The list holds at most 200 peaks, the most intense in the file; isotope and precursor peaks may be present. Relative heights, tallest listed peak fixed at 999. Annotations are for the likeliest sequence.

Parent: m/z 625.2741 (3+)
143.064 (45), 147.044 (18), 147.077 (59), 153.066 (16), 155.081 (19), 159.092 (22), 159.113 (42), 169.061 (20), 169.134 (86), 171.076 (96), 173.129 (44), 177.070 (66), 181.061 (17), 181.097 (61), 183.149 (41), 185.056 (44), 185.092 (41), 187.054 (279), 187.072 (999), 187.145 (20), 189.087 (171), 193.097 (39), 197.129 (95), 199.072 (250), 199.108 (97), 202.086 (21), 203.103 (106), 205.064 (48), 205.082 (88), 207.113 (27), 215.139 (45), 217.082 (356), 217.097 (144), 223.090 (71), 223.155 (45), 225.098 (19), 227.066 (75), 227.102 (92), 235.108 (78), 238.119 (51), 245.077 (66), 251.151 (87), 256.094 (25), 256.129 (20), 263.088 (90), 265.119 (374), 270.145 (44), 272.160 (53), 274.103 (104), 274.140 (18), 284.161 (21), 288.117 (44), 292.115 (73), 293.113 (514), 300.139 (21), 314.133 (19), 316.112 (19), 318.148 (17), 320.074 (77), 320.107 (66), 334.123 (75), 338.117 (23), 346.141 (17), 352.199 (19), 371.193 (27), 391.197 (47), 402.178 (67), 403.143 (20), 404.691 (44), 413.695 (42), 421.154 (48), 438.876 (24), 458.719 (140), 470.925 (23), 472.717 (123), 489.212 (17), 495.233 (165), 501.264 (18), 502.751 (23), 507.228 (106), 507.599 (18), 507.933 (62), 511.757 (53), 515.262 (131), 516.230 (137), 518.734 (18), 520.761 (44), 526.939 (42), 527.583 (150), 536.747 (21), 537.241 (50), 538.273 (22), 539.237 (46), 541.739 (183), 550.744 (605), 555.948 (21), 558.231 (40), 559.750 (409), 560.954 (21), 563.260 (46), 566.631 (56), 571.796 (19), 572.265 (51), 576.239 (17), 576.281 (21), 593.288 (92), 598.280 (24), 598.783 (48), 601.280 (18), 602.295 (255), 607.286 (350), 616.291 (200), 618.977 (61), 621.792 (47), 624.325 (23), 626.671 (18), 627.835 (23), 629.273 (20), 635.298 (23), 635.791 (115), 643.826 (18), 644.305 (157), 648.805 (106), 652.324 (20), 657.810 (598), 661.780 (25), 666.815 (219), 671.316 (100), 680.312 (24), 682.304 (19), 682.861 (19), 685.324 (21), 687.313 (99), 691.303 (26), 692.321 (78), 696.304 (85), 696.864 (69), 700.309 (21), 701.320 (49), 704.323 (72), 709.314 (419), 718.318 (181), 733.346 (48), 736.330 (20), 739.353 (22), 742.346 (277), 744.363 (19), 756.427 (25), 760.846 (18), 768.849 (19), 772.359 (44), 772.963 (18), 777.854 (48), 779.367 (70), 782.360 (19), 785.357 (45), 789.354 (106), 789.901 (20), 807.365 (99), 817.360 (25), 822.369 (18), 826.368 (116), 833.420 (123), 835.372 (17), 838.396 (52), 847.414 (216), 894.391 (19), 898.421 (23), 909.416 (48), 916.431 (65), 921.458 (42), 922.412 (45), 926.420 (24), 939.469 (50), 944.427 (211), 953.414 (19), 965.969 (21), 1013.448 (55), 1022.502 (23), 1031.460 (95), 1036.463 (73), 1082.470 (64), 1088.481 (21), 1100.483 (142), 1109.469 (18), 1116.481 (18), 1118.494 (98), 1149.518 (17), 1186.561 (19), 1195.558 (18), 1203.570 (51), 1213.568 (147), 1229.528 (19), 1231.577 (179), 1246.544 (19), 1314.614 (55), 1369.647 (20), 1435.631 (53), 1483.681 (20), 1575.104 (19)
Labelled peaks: 293.113 = b2+, 644.305 = b5+, 807.365 = b6+, 944.427 = b7+, 472.717 = b7++, 1031.460 = b8+, 516.230 = b8++, 1118.494 = b9+, 559.750 = b9++, 1231.577 = b10+, 616.291 = b10++, 666.815 = b11++, 217.082 = y2-H2O+, 789.354 = b6-H2O+, 926.420 = b7-H2O+, 1013.448 = b8-H2O+, 507.228 = b8-H2O++, 1100.483 = b9-H2O+, 550.744 = b9-H2O++, 1213.568 = b10-H2O+, 607.286 = b10-H2O++, 1314.614 = b11-H2O+, 657.810 = b11-H2O++, 265.119 = a2+, 916.431 = a7+, 352.199 = internal LHT, 402.178 = internal HTY, 489.212 = internal TYHS, 515.262 = internal LHTY, 539.237 = internal HTYH
Candidates: {"YELHTYHSSLTC[Carbamidomethyl]FSE": "near certain"}
Modified residues: carbamidomethylation on C12; Elemental formula: C83H116N20O28S; Calculated mass: 1872.7989 Da; Error: +0.9 ppm; Share of listed intensity explained: 35%; Backbone bonds with an ion: 8 of 14; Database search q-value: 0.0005; From protein: C-type lectin domain family 6 member A (Clec6a, Q9JKF4); Protein's organism: Mus musculus; Residues the ladder does not order: Y1-E2, L3-T5, C12-E15

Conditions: Note that the peptides were measured with no protease digestion. Instrument of acquisition: Q Exactive.